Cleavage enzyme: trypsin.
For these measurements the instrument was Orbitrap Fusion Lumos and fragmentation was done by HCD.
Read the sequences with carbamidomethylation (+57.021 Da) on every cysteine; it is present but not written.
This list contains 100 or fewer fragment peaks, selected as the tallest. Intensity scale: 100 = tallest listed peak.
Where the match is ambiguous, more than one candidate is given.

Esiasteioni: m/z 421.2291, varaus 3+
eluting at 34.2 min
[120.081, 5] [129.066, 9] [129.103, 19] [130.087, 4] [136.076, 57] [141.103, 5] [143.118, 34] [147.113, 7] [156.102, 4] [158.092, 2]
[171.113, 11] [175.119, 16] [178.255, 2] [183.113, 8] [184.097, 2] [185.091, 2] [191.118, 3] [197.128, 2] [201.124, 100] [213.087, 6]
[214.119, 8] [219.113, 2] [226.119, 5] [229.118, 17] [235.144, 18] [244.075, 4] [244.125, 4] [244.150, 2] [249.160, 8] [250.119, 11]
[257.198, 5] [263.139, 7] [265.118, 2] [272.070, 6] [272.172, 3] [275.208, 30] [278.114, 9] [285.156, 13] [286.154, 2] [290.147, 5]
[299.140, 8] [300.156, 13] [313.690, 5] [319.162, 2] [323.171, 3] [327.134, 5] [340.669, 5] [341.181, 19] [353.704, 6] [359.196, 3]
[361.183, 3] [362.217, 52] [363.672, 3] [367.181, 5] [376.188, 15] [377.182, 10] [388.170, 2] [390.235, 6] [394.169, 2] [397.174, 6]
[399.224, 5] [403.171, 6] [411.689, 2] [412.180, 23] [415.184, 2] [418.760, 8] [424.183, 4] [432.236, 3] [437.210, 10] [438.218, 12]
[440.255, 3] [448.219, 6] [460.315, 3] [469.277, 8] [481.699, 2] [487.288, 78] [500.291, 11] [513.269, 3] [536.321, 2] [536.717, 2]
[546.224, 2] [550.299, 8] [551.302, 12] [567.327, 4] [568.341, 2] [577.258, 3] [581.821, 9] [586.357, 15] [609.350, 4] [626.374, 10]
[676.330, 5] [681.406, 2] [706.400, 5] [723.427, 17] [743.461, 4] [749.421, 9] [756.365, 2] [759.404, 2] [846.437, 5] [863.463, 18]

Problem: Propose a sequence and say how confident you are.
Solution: DLAVNYVPDKK
Posterior probability: 90%

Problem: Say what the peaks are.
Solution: y1-H2O = 129.103 | y1-NH3 = 130.087 | imm(Y) = 136.076 | int. AV-CO = 143.118 | y1 = 147.113 | int. AV = 171.113 | int. PD-CO = 185.091 | int. VP = 197.128 | a2 = 201.124 | int. PD = 213.087 | int. VN = 214.119 | b2 = 229.118 | y4-H2O^2+ = 235.144 | y4^2+ = 244.150 | int. NY-CO = 250.119 | y2-H2O = 257.198 | int. YV = 263.139 | y2 = 275.208 | int. NY = 278.114 | int. AVN = 285.156 | b3 = 300.156 | int. PDK = 341.181 | int. VNY = 377.182 | y3 = 390.235 | b4 = 399.224 | y7^2+ = 432.236 | int. VPDK = 440.255 | int. AVNY = 448.219 | y4-H2O = 469.277 | y4 = 487.288 | b5 = 513.269 | y5-H2O = 568.341 | y5 = 586.357 | b6 = 676.330 | y6 = 749.421 | y7-NH3 = 846.437 | y7 = 863.463

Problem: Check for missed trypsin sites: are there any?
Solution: The chain stayed uncut after K10, which makes 1.

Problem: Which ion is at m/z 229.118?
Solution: m/z 229.118: b2, the first 2 residues (DL), charge 1+.